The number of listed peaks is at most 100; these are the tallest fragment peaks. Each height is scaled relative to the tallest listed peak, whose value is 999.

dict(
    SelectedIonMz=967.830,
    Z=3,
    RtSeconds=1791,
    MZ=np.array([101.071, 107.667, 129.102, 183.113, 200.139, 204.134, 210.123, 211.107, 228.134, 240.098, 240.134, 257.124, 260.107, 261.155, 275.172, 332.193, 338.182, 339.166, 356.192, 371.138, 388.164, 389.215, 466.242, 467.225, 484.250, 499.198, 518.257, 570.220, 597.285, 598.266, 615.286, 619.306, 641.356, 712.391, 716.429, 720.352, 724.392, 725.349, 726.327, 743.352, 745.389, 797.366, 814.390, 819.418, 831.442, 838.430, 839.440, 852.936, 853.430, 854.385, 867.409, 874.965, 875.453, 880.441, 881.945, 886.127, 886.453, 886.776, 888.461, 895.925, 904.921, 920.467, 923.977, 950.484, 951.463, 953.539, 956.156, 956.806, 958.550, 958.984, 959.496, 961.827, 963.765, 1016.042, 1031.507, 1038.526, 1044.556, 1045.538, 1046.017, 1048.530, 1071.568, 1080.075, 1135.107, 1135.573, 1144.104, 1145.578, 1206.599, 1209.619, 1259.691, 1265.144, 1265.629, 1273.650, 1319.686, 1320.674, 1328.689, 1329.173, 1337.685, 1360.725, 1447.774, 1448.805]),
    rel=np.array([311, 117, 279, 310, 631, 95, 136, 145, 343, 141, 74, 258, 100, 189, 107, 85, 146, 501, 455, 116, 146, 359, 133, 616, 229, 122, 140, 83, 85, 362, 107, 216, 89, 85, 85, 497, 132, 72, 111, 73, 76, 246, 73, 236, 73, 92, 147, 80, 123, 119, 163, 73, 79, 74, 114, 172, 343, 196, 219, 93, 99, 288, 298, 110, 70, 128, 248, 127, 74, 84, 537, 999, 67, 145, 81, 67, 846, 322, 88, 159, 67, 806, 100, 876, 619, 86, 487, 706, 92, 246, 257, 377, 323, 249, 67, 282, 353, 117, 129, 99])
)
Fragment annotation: 204.13 (y2), 261.16 (y3), 332.19 (y4), 389.22 (y5), 518.26 (y6), 619.31 (y7), 720.35 (y8), 819.42 (y9), 920.47 (y10), 1048.53 (y11), 1135.57 (y12), 1206.60 (y13), 1319.69 (y14), 1447.77 (y15), 724.39 (y15++), 852.94 (y17++), 888.46 (y18++), 923.98 (y19++), 959.50 (y20++), 1016.04 (y21++), 1044.56 (y22++), 1080.08 (y23++), 1144.10 (y24++), 1209.62 (y25++), 1273.65 (y26++), 1337.69 (y27++), 228.13 (b2), 356.19 (b3), 484.25 (b4), 615.29 (b5), 743.35 (b6), 814.39 (b7), 129.10 (y1-H2O), 1031.51 (y11-NH3), 950.48 (y20-H2O++), 1071.57 (y23-NH3++), 1135.11 (y24-H2O++), 1265.14 (y26-NH3++), 1328.69 (y27-H2O++), 1329.17 (y27-NH3++), 210.12 (b2-H2O), 211.11 (b2-NH3), 338.18 (b3-H2O), 339.17 (b3-NH3), 466.24 (b4-H2O), 467.23 (b4-NH3), 597.29 (b5-H2O), 598.27 (b5-NH3), 725.35 (b6-H2O), 726.33 (b6-NH3), 797.37 (b7-NH3), 854.39 (b8-NH3), 839.44 (b16-H2O++), 874.97 (b17-H2O++), 875.45 (b17-NH3++), 101.07 (a1), 200.14 (a2), 961.83 (precursor-H2O+++), 257.12 (int(QQ)), 260.11 (int(QM)), 388.16 (int(QQM))
Plausible peptides: {"QVQQMQAGLAAAQEKLASQTVTTEGAGGK": 0.99}
Formula: C120H205N37O44S
Calculated mass: 2900.4662 Da
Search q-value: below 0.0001
Source protein: Nucleoid-associated protein Amuc_1227 (Amuc_1227, B2URG7)
Protein positions: 9-37

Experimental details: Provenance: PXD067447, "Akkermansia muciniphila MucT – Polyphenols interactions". The analysed material came from Akkermansia muciniphila ATCC BAA-835. Recorded for this sample: strain: MucT (ATCC BAA-835); material: cells; medium: basal medium; treatment: vehicle control; time: 21 h. Proteins were digested with trypsin. Peptides were fragmented with HCD and the spectra were recorded on Orbitrap Exploris 480.